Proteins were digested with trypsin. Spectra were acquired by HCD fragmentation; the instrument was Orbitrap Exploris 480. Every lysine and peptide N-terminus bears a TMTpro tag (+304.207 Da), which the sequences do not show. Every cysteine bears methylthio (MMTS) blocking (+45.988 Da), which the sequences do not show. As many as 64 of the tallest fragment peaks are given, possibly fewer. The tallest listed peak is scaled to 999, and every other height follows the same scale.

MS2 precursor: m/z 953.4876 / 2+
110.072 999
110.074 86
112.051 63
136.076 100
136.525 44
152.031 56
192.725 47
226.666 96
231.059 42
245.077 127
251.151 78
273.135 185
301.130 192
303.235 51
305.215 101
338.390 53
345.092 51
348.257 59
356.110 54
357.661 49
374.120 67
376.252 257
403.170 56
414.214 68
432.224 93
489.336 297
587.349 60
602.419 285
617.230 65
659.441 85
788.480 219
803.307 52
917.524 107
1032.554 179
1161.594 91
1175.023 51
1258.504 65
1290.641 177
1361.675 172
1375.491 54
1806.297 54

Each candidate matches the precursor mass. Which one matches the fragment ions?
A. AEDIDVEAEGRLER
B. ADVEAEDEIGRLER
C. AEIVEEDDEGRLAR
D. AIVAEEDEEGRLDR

Choice D, AIVAEEDEEGRLDR. Match counts for b and y ions: 1 for A, 1 for B, 1 for C and 8 for D.

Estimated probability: 0.99
Fragment annotation:
b1 376.25
b2 489.34
b4 659.44
b5 788.48
b6 917.52
b7 1032.55
b8 1161.59
b9 1290.64
a1 348.26
internal EED-18 356.11
internal EED 374.12
intact tag 305.22